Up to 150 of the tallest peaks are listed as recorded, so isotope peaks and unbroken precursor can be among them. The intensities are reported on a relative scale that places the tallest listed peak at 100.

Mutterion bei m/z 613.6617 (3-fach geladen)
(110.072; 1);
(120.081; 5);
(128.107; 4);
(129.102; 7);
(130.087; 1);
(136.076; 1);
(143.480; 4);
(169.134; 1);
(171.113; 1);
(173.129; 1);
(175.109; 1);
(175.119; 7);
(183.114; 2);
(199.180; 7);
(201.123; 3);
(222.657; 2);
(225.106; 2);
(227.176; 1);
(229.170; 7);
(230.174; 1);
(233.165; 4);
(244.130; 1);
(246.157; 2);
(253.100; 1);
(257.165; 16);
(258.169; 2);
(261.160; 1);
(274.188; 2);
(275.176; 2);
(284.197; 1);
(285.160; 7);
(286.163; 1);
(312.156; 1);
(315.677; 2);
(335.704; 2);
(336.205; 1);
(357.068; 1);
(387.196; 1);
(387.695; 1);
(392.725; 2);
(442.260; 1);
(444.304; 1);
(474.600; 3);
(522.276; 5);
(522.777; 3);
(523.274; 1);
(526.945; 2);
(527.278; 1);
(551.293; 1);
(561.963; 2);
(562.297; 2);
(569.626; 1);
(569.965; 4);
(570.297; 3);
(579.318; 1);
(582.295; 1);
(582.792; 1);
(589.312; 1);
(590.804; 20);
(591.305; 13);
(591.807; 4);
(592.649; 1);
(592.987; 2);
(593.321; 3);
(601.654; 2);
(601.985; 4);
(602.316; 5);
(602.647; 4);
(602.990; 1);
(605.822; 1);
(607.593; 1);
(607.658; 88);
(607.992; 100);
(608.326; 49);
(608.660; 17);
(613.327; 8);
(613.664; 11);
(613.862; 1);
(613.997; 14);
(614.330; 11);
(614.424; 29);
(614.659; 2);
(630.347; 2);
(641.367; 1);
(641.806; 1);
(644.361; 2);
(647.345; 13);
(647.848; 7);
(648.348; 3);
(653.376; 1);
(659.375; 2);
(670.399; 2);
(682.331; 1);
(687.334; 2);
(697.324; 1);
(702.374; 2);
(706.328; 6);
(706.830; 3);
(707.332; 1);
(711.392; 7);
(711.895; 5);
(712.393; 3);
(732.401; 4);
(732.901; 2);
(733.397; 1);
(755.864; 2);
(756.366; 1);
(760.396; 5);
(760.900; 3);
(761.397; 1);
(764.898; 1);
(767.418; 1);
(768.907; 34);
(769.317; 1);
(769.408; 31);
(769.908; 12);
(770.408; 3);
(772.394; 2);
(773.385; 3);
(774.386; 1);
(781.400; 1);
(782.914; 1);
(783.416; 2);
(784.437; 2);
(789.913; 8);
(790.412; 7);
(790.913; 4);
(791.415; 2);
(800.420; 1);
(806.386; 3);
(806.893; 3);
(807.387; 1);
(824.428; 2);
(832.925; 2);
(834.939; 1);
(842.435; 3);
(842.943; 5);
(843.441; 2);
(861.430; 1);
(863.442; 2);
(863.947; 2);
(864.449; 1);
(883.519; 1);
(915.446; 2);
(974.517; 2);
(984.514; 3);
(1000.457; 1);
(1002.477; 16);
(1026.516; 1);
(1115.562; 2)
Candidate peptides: {"[+42.0106]-LFDKIHC[+57.0215]VNPEIRR": "60%", "LFDK[+42.0106]IHC[+57.0215]VNPEIRR": "10%"}
Neutral mass: 1837.963 Da
Fragment annotation (top candidate):
- 175.119: y(1) +R
- 444.304: y(3) +IR
- 222.657: y(3)^2
- 670.399: y(5) +PE
- 335.704: y(5)^2
- 784.437: y(6) +N
- 392.725: y(6)^2
- 883.519: y(7) +V
- 442.260: y(7)^2
- 522.276: y(8)^2 +C[+57.0215]
- 590.804: y(9)^2 +H
- 647.345: y(10)^2 +I
- 711.392: y(11)^2 +K
- 474.600: y(11)^3
- 768.907: y(12)^2 +D
- 842.435: y(13)^2 +F
- 561.963: y(13)^3
- 659.375: b(5)
- 832.925: b(13)^2
- 653.376: y(5)-NH3
- 767.418: y(6)-NH3
- 1026.516: y(8)-NH3
- 582.295: y(9)-NH3^2
- 760.396: y(12)-NH3^2
- 285.160: b(2)-H2O
- 641.367: b(5)-H2O
- 128.107: a(1)
- 275.176: a(2)
- 607.658: precursor-H2O^3
- 613.664: precursor^3
- 244.130: int(DK)
- 110.072: imm(H)
- 120.081: imm(F)
- 286.163: b(2)-H2O M+1
- 336.205: y(5)^2 M+1
- 522.777: y(8)^2 M+1
- 523.274: y(8)^2 M+2
- 562.297: y(13)^3 M+1
- 582.792: y(9)-NH3^2 M+1
- 591.305: y(9)^2 M+1
- 591.807: y(9)^2 M+2
- 607.992: precursor-H2O^3 M+1
- 608.326: precursor-H2O^3 M+2
- 608.660: precursor-H2O^3 M+3
- 613.997: precursor^3 M+1
- 614.330: precursor^3 M+2
- 614.659: precursor^3 M+3
- 647.848: y(10)^2 M+1
- 648.348: y(10)^2 M+2
- 711.895: y(11)^2 M+1
- 712.393: y(11)^2 M+2
- 760.900: y(12)-NH3^2 M+1
- 761.397: y(12)-NH3^2 M+2
- 769.408: y(12)^2 M+1
- 769.908: y(12)^2 M+2
- 770.408: y(12)^2 M+3
- 842.943: y(13)^2 M+1
- 843.441: y(13)^2 M+2

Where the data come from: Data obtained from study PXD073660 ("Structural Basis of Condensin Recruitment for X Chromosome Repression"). Sample species: Caenorhabditis elegans. Conditions of this sample: treatment: BS3 cross-linking; dose: 0.5 mM BS3; extract: in-gel trypsin digest of cross-linked bands. Proteins were proteolysed with trypsin. Run on Orbitrap Ascend.